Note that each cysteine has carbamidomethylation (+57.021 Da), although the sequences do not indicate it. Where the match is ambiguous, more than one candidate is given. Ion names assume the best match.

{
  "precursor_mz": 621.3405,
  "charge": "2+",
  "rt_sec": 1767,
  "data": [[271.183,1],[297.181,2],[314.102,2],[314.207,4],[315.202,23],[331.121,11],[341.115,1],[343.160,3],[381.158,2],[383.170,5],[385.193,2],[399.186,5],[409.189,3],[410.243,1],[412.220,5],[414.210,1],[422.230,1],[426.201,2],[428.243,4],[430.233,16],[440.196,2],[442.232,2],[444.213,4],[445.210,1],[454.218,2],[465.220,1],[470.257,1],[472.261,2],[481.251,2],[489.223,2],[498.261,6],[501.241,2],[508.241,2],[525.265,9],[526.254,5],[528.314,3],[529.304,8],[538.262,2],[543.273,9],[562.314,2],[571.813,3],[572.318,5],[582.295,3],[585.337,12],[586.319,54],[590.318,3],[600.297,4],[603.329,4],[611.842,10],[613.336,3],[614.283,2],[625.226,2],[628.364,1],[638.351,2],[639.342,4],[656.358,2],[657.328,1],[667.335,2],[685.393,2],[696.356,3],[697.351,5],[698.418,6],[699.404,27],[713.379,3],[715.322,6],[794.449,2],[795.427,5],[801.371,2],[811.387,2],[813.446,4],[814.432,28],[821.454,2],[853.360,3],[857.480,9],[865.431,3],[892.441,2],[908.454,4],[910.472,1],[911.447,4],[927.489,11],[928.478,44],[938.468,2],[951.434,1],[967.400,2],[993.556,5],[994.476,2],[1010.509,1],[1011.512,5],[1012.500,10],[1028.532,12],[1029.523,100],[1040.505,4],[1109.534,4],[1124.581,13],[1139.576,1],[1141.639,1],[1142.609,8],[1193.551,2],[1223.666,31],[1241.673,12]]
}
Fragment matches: 1029.52 is y10+, 586.32 is y6+, 928.48 is y9+, 814.43 is y8+, 699.40 is y7+, 315.20 is y3+, 430.23 is y4+, 1124.58 is y11-H2O+, 1241.67 is p+, 927.49 is b9+, 1012.50 is y10-NH3+, 543.27 is b5+, 525.27 is b5-H2O+, 529.30 is y5+, 1142.61 is y11+, 795.43 is b8-NH3+, 526.25 is b5-NH3+, 1011.51 is y10-H2O+, 412.22 is y4-H2O+, 444.21 is LTND internal, 314.21 is b3+, 428.24 is b4+, 911.45 is y9-NH3+, 639.34 is b6-NH3+, 571.81 is y11++, 343.16 is NDL internal, 696.36 is b7-NH3+, 713.38 is b7+, 656.36 is b6+, 794.45 is b8-H2O+, 685.39 is a7+, 638.35 is b6-H2O+, 628.36 is a6+, 410.24 is b4-H2O+, 910.47 is y9-H2O+
First choice: VLTNDLGVN[+0.9840]PAK
Chance of being right: 0.99
Also possible: nothing close
Chemical formula: C54H92N14O19 | Theoretical neutral mass: 1240.6663 Da | Precursor mass error: +0.1 ppm | Backbone bonds with an ion: 9 of 11 | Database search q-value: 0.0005 | Observed mass: 1240.666 Da

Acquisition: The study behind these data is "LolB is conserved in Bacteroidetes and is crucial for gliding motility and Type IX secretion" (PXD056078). The sample under study is from Flavobacterium johnsoniae. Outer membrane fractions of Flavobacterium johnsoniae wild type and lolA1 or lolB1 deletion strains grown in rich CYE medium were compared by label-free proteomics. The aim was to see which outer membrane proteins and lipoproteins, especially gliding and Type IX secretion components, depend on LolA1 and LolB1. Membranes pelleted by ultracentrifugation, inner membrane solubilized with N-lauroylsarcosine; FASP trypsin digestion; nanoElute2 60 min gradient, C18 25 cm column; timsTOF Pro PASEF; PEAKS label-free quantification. Proteolysis: trypsin. Spectra were acquired on timsTOF Pro.